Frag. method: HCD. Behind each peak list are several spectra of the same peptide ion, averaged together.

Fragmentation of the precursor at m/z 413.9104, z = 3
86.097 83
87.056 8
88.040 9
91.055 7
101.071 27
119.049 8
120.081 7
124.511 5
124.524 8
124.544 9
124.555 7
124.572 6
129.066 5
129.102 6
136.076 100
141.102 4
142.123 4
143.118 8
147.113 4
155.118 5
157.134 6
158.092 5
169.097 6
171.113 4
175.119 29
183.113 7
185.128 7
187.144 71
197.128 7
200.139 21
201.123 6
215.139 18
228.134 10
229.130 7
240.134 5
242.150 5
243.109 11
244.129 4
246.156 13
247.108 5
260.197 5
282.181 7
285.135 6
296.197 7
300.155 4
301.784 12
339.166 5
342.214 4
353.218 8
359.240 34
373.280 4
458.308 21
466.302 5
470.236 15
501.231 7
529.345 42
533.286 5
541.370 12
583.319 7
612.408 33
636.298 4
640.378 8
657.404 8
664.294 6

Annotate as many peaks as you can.
  175.119 y1 +R
  246.156 y2 +A
  359.240 y3 +L
  458.308 y4 +V
  529.345 y5 +A
  657.404 y6 +Q
  228.134 b2 +NL
  470.236 b4 +QN
  583.319 b5 +L
  158.092 y1-NH3
  229.130 y2-NH3
  342.214 y3-NH3
  640.378 y6-NH3
  339.166 b3-NH3
  87.056 a1
  200.139 a2
  86.097 imm(L/I)
  101.071 imm(Q)

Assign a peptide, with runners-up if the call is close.
* NLQNLQAVLAR (high, 99%)

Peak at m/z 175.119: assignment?
The peak at m/z 175.119 comes from y1, that is, the last residue (R), charge 1+.

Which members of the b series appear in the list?
b2, b4 and b5.

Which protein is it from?
Uncharacterized protein YahJ (yahJ, P77554), residues 195 to 205.